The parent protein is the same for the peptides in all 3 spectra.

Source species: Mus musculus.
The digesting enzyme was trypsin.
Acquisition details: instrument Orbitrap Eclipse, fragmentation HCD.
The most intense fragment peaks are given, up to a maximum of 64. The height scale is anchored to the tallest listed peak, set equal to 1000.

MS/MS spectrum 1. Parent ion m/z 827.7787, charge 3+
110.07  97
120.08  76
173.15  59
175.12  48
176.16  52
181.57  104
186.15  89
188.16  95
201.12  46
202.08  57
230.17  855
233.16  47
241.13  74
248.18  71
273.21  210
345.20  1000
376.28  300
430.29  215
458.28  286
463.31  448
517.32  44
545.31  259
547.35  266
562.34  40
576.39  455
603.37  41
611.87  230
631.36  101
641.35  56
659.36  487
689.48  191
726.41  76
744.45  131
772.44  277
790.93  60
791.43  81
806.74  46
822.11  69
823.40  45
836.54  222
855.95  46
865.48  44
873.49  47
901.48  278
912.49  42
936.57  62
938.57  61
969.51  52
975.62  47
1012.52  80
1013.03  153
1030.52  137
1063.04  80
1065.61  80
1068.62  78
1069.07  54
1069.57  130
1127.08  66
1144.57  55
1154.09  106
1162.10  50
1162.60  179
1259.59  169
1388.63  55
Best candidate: [TMT6plex]-DISNLEENDETRFILSK[TMT6plex] (0.99)
Ion assignments: 345.20: b1; 230.17: intact tag; 659.36: b4; 576.39: y3; 463.31: y2; 376.28: y1; 458.28: b2; 901.48: b6; 772.44: b5; 547.35: y7 2+; 545.31: b3; 611.87: y8 2+; 836.54: y5; 430.29: a2; 689.48: y4; 1259.59: b9; 1013.03: y15 2+ iso1; 1030.52: b7; 744.45: a5; 1069.57: y16 2+ iso1; 631.36: a4; 791.43: y11 2+ iso1; 1012.52: y15 2+; 120.08: Imm-F; 726.41: y10 2+; 822.11: parent-NH3 3+; 790.93: y11 2+; 202.08: int. SN; 641.35: b4-H2O; 1144.57: b8; 1388.63: b10; 1069.07: y16 2+; 873.49: a6; 975.62: y6-NH3; 201.12: int. IS; 823.40: b12 2+; 517.32: a3

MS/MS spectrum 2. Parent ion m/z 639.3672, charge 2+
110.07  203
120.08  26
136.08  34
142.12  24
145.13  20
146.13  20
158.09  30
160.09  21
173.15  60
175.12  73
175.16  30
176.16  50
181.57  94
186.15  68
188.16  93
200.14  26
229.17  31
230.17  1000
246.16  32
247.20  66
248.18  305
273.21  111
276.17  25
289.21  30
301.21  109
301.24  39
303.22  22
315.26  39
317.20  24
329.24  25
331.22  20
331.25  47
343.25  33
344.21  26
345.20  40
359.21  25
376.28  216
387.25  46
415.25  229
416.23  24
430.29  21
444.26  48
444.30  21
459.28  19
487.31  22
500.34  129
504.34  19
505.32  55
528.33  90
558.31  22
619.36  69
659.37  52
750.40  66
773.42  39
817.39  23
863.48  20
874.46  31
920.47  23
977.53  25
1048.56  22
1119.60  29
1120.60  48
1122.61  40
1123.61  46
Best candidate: [TMT6plex]-ANIMNEK[TMT6plex] (0.99)
Ion assignments: 230.17: intact tag; 415.25: b2; 376.28: y1; 500.34: a3; 273.21: a1; 301.21: b1; 528.33: b3; 619.36: y3; 750.40: y4; 505.32: y2; 659.37: b4; 387.25: a2; 773.42: b5; 977.53: y6; 487.31: y2-H2O; 863.48: y5

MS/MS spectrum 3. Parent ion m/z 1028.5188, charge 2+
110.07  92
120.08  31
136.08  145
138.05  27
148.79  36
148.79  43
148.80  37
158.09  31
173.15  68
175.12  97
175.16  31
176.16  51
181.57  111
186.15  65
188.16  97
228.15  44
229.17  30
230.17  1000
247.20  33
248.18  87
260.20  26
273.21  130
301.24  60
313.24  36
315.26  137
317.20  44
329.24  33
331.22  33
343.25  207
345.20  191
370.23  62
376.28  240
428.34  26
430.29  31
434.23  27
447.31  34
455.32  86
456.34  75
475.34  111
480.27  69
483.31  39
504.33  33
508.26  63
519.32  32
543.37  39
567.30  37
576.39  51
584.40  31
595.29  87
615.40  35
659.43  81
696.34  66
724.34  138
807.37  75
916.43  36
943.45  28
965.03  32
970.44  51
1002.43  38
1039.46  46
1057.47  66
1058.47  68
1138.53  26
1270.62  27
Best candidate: [TMT6plex]-DYSEM[Oxidation]YSVIM[Oxidation]TVK[TMT6plex] (0.98)
Ion assignments: 230.17: intact tag; 376.28: y1; 345.20: b1; 136.08: Imm-Y; 724.34: b4; 475.34: y2; 595.29: b3; 659.43: y4-CH4SO; 807.37: b5-CH4SO; 480.27: a2; 1058.47: b7-CH4SO iso1; 1057.47: b7-CH4SO; 696.34: a4; 508.26: b2; 576.39: y3; 970.44: b6-CH4SO; 317.20: a1; 567.30: a3

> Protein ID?
Sodium-dependent neutral amino acid transporter SLC6A17 (Slc6a17, Q8BJI1).

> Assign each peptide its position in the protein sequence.
ANIMNEK (359-365), DYSEMYSVIMTVK (401-413), DISNLEENDETRFILSK (663-679).

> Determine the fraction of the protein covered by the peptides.
In residues: 37 of 727, or 5%.